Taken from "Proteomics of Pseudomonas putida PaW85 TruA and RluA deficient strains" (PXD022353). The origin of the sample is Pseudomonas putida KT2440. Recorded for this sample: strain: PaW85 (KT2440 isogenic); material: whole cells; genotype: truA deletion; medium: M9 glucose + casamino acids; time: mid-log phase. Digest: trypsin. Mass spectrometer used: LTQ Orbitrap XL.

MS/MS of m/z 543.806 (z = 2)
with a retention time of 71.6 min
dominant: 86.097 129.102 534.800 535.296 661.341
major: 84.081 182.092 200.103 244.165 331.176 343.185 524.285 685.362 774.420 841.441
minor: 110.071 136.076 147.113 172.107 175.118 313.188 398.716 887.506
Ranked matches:
- QAIIHYVSR (prob. 99%)
Calculated monoisotopic mass: 1085.5982 Da; Bonds covered: 5 of 8; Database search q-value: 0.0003; Source protein: DNA ligase (ligA, Q88F25); Location: 448-456; Taxon: Pseudomonas putida; Residues whose order the peaks leave open: Q1-A2, Y6-S8
Peak assignments:
175.118: y1
524.285: y4
661.341: y5
331.176: y5²⁺
774.420: y6
887.506: y7
200.103: b2
313.188: b3
182.092: b2-H2O
172.107: a2
534.800: prec-H2O²⁺
535.296: prec-NH3²⁺
86.097: imm. L/I
110.071: imm. H
136.076: imm. Y